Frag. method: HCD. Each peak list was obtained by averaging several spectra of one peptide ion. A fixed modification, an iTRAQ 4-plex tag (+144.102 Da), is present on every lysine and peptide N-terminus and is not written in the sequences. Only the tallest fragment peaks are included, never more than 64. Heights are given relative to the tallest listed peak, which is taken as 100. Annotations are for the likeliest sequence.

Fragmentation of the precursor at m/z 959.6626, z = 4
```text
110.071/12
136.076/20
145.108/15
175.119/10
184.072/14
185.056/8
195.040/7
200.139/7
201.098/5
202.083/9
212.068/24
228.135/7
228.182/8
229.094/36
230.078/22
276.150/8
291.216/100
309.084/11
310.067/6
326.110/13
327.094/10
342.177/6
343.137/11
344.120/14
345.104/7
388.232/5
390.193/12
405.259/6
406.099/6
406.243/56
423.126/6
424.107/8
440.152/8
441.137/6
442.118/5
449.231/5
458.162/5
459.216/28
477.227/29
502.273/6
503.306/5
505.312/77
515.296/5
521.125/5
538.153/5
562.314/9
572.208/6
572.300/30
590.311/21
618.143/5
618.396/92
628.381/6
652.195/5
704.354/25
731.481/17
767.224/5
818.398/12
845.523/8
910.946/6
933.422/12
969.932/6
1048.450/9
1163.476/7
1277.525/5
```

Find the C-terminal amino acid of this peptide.
Lysine (K)

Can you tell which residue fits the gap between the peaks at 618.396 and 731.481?
The gap comes to 113.085. The residue that fits is leucine or isoleucine (L/I), residue mass 113.084.

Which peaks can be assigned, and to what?
y1 (291.216), y2 (406.243), y3 (505.312), y4 (618.396), y5 (731.481), y6 (845.523), b1 (276.150), b2 (390.193), b3 (477.227), b4 (590.311), b5 (704.354), b6 (818.398), b7 (933.422), b8 (1048.450), b9 (1163.476), b10 (1277.525), y2-18 (388.232), b3-18 (459.216), b4-18 (572.300), a3 (449.231), a4 (562.314), NS-18 internal (184.072), IN-28 internal (200.139), NN-28 internal (201.098), NS internal (202.083), IN internal (228.135), NN internal (229.094), ND internal (230.078), INN internal (342.177), NNN internal (343.137), NND internal (344.120), NDD internal (345.104), DNNN internal (458.162), whole tag (145.108)

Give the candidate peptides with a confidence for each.
#1 MNSINNDDDNNNNDDNNNNDNNNNNNIIVDK [0.99]